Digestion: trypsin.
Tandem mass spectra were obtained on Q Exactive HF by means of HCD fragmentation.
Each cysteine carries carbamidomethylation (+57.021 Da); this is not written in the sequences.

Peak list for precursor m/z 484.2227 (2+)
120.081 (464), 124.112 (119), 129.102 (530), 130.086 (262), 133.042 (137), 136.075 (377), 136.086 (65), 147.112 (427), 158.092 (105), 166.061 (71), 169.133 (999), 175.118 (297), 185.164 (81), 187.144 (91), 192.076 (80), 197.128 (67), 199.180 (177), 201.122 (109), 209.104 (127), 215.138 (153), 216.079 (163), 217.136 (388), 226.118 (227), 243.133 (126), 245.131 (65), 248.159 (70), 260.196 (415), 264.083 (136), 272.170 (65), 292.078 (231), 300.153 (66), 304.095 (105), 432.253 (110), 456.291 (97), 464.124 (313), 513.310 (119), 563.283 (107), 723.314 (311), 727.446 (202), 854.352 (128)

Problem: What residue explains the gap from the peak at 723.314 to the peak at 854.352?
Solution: The interval measures 131.038 and matches methionine (M), residue mass 131.040.

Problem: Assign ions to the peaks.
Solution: 147.112 (y1); 260.196 (y2); 563.283 (y5); 723.314 (y6); 854.352 (y7); 245.131 (b2); 129.102 (y1-H2O); 130.086 (y1-NH3); 217.136 (a2); 304.095 (internal-MGD); 464.124 (internal-CMGD); 133.042 (Imm-C(cam))

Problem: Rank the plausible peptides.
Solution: LMCMGDIK
Match probability: 0.99

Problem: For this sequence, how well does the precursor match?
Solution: Calculated m/z: 484.2241; error: -2.9 ppm.

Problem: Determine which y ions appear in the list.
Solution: y1, y2, y5, y6 and y7.

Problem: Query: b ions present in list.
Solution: b2.

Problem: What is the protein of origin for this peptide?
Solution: E3 ubiquitin-protein ligase HECTD1 (Hectd1, Q69ZR2), residues 2278 to 2285.